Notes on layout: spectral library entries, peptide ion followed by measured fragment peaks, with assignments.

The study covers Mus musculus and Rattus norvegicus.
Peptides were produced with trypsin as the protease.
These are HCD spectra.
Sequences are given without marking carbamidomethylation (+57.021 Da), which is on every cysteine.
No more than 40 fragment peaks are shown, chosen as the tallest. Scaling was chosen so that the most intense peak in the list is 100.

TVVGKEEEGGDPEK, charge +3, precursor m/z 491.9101
101.072(12)
110.072(12)
122.656(3)
128.108(7)
129.103(55) = y1-H2O
130.087(9) = y1-NH3
133.612(3)
136.076(6)
147.113(18) = y1
171.152(3)
173.129(100) = a2
175.119(9)
175.541(4)
186.124(15) = internal-GK
199.108(3) = internal-PE-CO
201.124(19) = b2
210.027(4)
211.957(4)
227.103(10) = internal-PE
302.768(7)
324.664(4)
373.210(42) = y3
414.237(8) = internal-VGKE
435.248(6)
459.725(10)
483.245(7)
559.257(5) = y10^2
587.765(7) = y11^2
602.283(12) = y6
637.302(14) = y12^2
731.324(8) = y7
732.432(4)
745.300(5)
802.323(7)
842.357(4) = y8-H2O
860.362(10) = y8
883.392(4)
901.390(10)
971.406(4) = y9-H2O
989.408(14) = y9
ID confidence: 99%

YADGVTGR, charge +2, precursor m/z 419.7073
110.072(4)
112.088(1) = imm(R-NH3)
115.087(1)
119.050(5)
120.082(1)
129.103(5)
130.087(1)
136.076(100) = imm(Y)
147.113(1)
149.024(9)
158.093(4) = y1-NH3
159.077(1) = internal-TG
162.092(2)
173.130(1)
175.120(9) = y1
185.166(5)
207.114(42) = a2
215.116(2) = y2-NH3
232.141(2) = y2
235.109(9) = b2
272.129(2)
297.157(2)
316.163(6) = y3-NH3
329.193(3)
333.189(9) = y3
350.138(2) = b3
432.258(3) = y4
442.281(2)
489.280(36) = y5
526.312(1)
586.296(2) = y6-H2O
587.292(2)
604.307(43) = y6
627.359(9)
631.281(2)
641.264(3)
657.331(2) = y7-H2O
659.276(4)
675.344(24) = y7
726.431(2)
ID confidence: 99%

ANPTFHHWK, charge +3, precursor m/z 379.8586
110.072(43) = imm(H)
120.081(30) = imm(F)
129.103(80) = y1-H2O
130.087(53) = y1-NH3
136.077(19)
141.066(54)
141.103(13)
147.113(70) = y1
152.035(13)
158.094(16) = a2
159.092(44) = imm(W)
169.061(43) = b2-NH3
171.113(28)
173.130(18)
175.120(36)
181.098(12)
185.166(59)
186.088(29) = b2
199.109(15)
204.135(17)
248.939(23)
275.126(14)
302.129(18)
324.147(22)
333.193(20) = y2
390.199(18)
432.256(30)
470.251(31) = y3
476.745(17) = y7^2
485.272(18)
512.271(23)
513.270(53)
547.284(100)
584.343(34)
607.313(13) = y4
612.336(31)
645.373(15)
660.369(37)
754.379(15) = y5
855.431(16) = y6
ID confidence: 99%